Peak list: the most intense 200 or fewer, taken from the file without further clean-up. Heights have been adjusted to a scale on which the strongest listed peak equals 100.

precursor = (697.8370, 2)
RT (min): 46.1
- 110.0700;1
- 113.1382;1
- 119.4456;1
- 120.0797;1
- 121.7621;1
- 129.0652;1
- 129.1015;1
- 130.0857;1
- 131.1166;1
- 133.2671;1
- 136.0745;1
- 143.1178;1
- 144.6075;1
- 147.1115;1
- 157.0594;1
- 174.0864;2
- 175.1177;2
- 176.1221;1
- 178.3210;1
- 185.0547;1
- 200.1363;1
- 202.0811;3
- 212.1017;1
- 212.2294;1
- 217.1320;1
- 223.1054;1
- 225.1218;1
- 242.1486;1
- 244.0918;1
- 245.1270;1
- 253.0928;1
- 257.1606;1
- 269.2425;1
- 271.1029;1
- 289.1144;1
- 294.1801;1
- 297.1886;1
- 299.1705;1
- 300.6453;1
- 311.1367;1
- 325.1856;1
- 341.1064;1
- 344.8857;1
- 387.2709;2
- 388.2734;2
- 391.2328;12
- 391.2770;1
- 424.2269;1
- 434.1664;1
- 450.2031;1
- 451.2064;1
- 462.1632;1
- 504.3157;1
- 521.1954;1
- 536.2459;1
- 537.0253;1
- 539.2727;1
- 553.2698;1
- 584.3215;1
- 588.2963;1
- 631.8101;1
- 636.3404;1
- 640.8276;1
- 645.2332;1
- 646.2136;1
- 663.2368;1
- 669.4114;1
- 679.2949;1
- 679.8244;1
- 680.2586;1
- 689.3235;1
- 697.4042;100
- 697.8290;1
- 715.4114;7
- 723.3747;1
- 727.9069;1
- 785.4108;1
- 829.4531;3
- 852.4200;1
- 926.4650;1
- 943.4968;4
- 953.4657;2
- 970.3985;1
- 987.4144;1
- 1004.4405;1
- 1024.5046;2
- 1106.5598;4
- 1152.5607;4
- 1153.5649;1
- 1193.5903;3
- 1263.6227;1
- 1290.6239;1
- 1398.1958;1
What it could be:
  NSSYNNPNIPFK [99%]
Mods: none | Molecular formula: C62H91N17O20 | Calculated mass: 1393.6626 Da | Bonds covered: 9 of 11 | Neutral mass: 1393.659 Da | Order not shown by the fragments: N1-S2, P7-N8
Assignments: 120.0797 imm. F, 129.1015 y1-18, 130.0857 y1-17, 136.0745 imm. Y, 147.1115 y1, 174.0864 a2, 185.0547 b2-17, 202.0811 b2, 212.1017 int NP, 217.1320 int PF-28, 245.1270 int PF, 271.1029 b3-18, 289.1144 b3, 294.1801 y2, 325.1856 int PNI, 391.2328 y3, 434.1664 b4-18, 504.3157 y4, 588.2963 y10-18^2+, 631.8101 y11-18^2+, 663.2368 b6-17, 680.2586 b6, 689.3235 prec-17^2+, 715.4114 y6, 829.4531 y7, 926.4650 y8-17, 943.4968 y8, 987.4144 b9-17, 1004.4405 b9, 1106.5598 y9, 1193.5903 y10

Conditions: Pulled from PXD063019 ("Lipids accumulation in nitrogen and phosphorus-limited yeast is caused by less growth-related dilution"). The study covers Yarrowia lipolytica and Rhodotorula toruloides. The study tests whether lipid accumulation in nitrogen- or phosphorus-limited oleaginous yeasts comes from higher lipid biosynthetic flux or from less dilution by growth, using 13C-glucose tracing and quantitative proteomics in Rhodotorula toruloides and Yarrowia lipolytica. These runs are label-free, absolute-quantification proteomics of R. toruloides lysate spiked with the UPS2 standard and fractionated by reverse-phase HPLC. Sample details: strain: IFO0880; material: cells; method: label-free data-dependent acquisition, Orbitrap Fusion Lumos. The sample was digested using trypsin. Which fragmentation method? HCD.